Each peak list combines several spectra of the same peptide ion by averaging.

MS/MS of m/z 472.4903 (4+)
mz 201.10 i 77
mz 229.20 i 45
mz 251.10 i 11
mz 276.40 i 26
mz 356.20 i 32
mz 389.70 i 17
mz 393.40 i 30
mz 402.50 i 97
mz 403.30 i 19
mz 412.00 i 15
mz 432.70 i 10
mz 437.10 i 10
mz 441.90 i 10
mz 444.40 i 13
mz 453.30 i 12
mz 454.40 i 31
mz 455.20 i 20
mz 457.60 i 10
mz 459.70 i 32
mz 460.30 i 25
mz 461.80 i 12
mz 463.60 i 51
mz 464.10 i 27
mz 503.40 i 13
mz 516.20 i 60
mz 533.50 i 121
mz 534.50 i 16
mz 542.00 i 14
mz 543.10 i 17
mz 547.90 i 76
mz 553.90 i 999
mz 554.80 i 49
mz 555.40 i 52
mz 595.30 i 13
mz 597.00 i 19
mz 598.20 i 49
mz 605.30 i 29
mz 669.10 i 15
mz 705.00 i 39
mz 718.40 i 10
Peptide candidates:
1. DLIHLTEFDYHSQIR	0.99
Elemental formula: C85H127N23O26; Intensity explained: 63%; Bond coverage: 5 of 14; Taxon: Schizosaccharomyces pombe; Order not fixed by the main ion series: D1-L2, I3-H4, L5-E7, Y10-R15
Interpreted peaks: {"a2": 201.10, "b2": 229.20, "y6++": 402.50, "y7++": 459.70, "y8++": 533.50, "y13+++": 553.90, "y11++": 705.00}

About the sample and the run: The analysed material came from Schizosaccharomyces pombe. The method of fragmentation was CID. MS2 resolution: low (0.5 m/z tolerance).